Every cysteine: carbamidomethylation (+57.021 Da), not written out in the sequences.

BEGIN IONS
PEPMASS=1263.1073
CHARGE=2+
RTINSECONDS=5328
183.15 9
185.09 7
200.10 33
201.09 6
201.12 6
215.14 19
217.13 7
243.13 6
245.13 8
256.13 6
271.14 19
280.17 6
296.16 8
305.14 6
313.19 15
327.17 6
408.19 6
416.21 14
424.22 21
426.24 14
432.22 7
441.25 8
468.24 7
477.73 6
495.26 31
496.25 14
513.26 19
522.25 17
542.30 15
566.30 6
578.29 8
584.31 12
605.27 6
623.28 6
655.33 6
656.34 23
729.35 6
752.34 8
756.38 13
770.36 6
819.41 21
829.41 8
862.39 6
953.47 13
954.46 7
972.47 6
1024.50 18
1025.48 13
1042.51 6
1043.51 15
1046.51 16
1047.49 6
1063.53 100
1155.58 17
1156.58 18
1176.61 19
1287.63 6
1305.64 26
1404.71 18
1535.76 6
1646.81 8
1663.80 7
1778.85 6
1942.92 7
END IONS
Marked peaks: 441.25 y3 | 542.30 y4 | 656.34 y5 | 819.41 y6 | 1063.53 y8 | 1176.61 y9 | 1305.64 y10 | 1404.71 y11 | 1535.76 y12 | 1663.80 y13 | 1778.85 y14 | 1042.51 y17 2+ | 243.13 b2 | 513.26 b5 | 584.31 b6 | 862.39 b8 | 1046.51 y8-NH3 | 1287.63 y10-H2O | 1646.81 y13-NH3 | 296.16 b3-H2O | 424.22 b4-H2O | 495.26 b5-H2O | 496.25 b5-NH3 | 566.30 b6-H2O | 729.35 b7-H2O | 215.14 a2 | 200.10 AQ internal | 217.13 PF-CO internal | 245.13 PF internal | 271.14 AQA internal | 313.19 LAQ internal | 408.19 PFY internal | 623.28 PFYNT internal
Putative IDs:
  ELAQAAYDQMVELPFYNTFFK (0.99)
Modifications: none
Cleavages seen: 15 of 20
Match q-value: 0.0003
Source protein: Putrescine aminotransferase (SAMN04488557_1909, A0A1I7NF51)
Protein positions: 71-91
Order not fixed by the main ion series: E1-L2, A3-Q4, P14-F15, F19-K21

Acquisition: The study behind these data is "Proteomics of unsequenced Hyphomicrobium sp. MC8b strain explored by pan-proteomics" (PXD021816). The sample was sourced from Hyphomicrobium sp. MC8b. Experimental condition: strain: MC8b; material: cells; medium: mineral minimal medium; time: exponential phase; genome: PRJEB40967. Proteins were proteolysed with trypsin. Acquisition was done on Q Exactive HF.